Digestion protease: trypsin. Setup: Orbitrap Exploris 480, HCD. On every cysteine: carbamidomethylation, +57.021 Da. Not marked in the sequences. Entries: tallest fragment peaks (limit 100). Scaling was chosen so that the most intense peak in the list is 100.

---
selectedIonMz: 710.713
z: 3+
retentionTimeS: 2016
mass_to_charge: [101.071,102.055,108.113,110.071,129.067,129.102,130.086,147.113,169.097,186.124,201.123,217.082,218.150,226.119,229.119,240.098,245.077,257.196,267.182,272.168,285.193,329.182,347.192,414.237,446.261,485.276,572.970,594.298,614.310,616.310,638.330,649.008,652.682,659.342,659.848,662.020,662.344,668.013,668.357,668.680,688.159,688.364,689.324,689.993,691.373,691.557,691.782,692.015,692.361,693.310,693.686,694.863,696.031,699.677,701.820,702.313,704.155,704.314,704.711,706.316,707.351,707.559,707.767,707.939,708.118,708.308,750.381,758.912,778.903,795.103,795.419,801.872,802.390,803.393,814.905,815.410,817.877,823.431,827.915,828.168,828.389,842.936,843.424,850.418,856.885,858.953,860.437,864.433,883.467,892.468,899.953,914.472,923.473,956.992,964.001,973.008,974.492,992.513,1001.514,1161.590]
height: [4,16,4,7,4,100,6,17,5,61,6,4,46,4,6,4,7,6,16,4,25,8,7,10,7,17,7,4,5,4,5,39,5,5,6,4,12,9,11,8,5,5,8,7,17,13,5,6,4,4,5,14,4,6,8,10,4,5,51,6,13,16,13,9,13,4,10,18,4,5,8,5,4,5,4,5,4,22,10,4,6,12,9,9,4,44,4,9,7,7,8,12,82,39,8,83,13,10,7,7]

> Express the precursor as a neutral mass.
2129.117 Da, i.e. (m/z − 1.00728) × 3.

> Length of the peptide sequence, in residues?
Number of residues: 19.

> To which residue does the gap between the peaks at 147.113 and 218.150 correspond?
The gap equals 71.037 and corresponds to alanine (A), which has a residue mass of 71.037.

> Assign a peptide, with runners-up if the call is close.
#1 GKVEAEKARPMEETKVEAK (0.99)

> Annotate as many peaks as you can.
  147.113 y1
  218.150 y2
  347.192 y3
  446.261 y4
  1161.590 y10
  659.342 y11(2+)
  694.863 y12(2+)
  758.912 y13(2+)
  823.431 y14(2+)
  858.953 y15(2+)
  923.473 y16(2+)
  973.008 y17(2+)
  649.008 y17(3+)
  186.124 b2
  285.193 b3
  414.237 b4
  485.276 b5
  614.310 b6
  778.903 b14(2+)
  842.936 b15(2+)
  892.468 b16(2+)
  956.992 b17(2+)
  992.513 b18(2+)
  129.102 y1-H2O
  130.086 y1-NH3
  201.123 y2-NH3
  329.182 y3-H2O
  914.472 y16-H2O(2+)
  964.001 y17-H2O(2+)
  169.097 b2-NH3
  267.182 b3-H2O
  883.467 b16-H2O(2+)
  257.196 a3
  704.711 precursor-H2O(3+)
  229.119 internal VE
  102.055 imm. E
  659.848 y11(2+) isotope